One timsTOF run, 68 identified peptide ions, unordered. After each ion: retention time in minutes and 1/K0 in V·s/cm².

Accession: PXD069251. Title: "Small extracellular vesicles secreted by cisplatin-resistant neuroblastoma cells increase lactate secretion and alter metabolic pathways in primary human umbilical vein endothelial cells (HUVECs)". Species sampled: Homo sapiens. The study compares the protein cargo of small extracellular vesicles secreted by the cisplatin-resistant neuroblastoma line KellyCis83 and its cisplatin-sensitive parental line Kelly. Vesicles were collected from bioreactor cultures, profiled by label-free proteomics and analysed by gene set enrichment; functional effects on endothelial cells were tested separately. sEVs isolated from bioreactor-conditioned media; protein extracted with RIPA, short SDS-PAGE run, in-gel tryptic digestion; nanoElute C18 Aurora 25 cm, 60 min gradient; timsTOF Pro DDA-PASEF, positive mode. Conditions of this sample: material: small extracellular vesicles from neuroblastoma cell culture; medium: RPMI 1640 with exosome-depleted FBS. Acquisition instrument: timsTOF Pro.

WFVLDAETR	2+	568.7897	38.0	0.931
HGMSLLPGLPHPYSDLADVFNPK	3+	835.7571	50.0	1.017
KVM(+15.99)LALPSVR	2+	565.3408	26.2	0.887
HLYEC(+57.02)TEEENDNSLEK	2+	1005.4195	15.9	1.127
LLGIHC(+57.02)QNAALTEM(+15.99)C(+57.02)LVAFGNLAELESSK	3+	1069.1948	50.3	1.081
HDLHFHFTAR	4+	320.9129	15.5	0.683
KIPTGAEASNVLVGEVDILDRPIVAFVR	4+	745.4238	54.8	0.979
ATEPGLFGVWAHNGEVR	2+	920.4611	36.2	1.211
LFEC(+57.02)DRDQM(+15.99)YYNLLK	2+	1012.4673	34.6	1.176
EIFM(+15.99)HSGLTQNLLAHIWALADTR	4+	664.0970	55.1	0.887
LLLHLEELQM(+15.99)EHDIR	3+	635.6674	32.6	0.928
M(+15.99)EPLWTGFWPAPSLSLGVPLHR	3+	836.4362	56.9	0.941
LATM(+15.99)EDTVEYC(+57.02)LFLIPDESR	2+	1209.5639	50.6	1.262
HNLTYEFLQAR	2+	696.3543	28.6	0.994
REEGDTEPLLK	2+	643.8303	14.3	0.932
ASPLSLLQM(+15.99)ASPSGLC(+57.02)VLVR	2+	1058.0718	54.6	1.198
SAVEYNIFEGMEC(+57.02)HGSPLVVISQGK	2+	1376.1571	47.8	1.393
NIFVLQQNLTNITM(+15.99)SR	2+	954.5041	44.7	1.176
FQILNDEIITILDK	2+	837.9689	55.8	1.091
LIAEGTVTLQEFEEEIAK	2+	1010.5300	51.0	1.174
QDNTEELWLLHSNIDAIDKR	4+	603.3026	39.0	0.869
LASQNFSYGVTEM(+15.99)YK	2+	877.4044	27.8	1.080
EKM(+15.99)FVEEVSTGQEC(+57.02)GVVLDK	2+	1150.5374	28.4	1.208
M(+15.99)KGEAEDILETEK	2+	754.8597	17.8	1.005
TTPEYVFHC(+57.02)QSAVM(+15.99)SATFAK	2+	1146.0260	29.3	1.238
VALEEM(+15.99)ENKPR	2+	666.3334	10.4	1.000
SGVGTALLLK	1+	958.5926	29.8	1.181
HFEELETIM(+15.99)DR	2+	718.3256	23.2	0.992
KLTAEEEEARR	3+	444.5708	7.7	0.759
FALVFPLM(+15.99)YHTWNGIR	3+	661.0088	49.5	0.936
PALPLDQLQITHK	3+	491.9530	33.0	0.812
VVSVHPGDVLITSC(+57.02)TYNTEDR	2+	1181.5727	30.7	1.240
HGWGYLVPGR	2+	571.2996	25.5	0.896
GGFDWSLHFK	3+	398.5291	36.7	0.751
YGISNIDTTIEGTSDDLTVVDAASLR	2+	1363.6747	49.5	1.359
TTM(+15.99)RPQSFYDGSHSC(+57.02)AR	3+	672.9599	11.1	0.926
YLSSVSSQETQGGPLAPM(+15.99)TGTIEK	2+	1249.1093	29.0	1.247
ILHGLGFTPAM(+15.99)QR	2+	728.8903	24.5	1.018
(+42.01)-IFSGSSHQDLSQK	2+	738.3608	24.4	1.047
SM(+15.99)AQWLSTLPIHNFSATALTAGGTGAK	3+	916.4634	47.2	1.143
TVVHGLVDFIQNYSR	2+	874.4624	41.9	1.112
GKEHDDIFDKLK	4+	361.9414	17.7	0.720
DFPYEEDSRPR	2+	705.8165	18.9	1.000
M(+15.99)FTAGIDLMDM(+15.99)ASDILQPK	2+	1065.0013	52.6	1.206
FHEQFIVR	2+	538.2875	20.2	0.880
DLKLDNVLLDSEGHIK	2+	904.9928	36.5	1.136
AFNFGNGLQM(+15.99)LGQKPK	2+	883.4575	31.6	1.220
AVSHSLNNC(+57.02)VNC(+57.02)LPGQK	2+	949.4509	18.0	1.145
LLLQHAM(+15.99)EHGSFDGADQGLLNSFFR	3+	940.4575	44.6	1.026
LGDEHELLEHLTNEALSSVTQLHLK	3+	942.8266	52.6	1.168
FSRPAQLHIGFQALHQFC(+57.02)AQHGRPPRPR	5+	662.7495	26.1	0.923
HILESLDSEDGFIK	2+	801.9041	34.1	1.052
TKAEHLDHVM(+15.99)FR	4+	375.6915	10.9	0.737
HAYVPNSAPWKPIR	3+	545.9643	21.4	0.849
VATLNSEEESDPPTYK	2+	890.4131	20.2	1.088
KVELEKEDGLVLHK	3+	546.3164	17.6	0.842
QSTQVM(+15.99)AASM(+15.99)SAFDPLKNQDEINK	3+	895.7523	28.4	0.985
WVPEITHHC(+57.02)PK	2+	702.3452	15.2	1.014
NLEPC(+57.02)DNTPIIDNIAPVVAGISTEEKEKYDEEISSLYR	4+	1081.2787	55.6	1.170
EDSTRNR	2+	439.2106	9.1	0.769
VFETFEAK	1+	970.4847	22.6	1.300
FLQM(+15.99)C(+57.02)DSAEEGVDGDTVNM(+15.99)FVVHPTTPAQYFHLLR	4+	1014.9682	47.2	1.118
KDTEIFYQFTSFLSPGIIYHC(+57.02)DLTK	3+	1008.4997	54.7	1.049
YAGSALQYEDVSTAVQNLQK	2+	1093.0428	38.4	1.225
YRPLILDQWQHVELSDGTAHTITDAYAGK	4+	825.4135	39.9	1.068
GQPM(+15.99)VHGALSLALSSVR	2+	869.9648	33.6	1.123
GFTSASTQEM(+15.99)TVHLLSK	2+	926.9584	26.1	1.233
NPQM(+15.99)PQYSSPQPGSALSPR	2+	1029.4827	22.0	1.149